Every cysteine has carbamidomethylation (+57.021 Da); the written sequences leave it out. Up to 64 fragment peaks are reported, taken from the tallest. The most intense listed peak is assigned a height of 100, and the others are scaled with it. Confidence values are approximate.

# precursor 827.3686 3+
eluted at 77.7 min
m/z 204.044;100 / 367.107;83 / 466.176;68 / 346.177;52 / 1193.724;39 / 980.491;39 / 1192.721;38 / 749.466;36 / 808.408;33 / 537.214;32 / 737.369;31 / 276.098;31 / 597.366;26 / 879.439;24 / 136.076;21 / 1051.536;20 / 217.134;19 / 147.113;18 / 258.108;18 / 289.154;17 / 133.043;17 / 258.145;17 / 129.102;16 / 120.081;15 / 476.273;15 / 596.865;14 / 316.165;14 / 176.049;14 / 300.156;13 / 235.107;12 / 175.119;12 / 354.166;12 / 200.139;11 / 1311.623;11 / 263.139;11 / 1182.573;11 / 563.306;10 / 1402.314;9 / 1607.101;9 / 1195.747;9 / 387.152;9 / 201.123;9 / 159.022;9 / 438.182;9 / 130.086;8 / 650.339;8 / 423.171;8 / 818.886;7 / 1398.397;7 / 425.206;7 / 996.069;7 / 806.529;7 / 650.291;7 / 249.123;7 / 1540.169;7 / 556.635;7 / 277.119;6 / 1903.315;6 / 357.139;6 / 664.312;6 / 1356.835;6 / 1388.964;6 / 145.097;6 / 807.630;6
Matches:
- (+43.01)-CYVALDFEQEMATAASSSSLEK | 99%
PTMs: carbamylation on the N-terminus
Mass error: -1.7 ppm
Matched peaks:
147.113,y1
476.273,y4
563.306,y5
650.339,y6
737.369,y7
808.408,y8
879.439,y9
980.491,y10
1051.536,y11
1182.573,y12
1311.623,y13
204.044,b1
367.107,b2
466.176,b3
537.214,b4
650.291,b5
129.102,y1-H2O
130.086,y1-NH3
258.145,y2-H2O
176.049,a1
438.182,a3
201.123,int SL
249.123,int FE-CO
258.108,int EQ
263.139,int YV
277.119,int FE
300.156,int ALD
387.152,int EQE
120.081,imm(F)
133.043,imm(C(cam))
136.076,imm(Y)

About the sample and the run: Taxon: Homo sapiens. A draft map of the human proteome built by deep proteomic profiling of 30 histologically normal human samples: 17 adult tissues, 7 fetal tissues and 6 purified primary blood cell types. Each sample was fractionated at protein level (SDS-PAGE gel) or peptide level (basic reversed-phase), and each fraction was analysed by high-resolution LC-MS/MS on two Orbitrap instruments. The fragmentation method was HCD.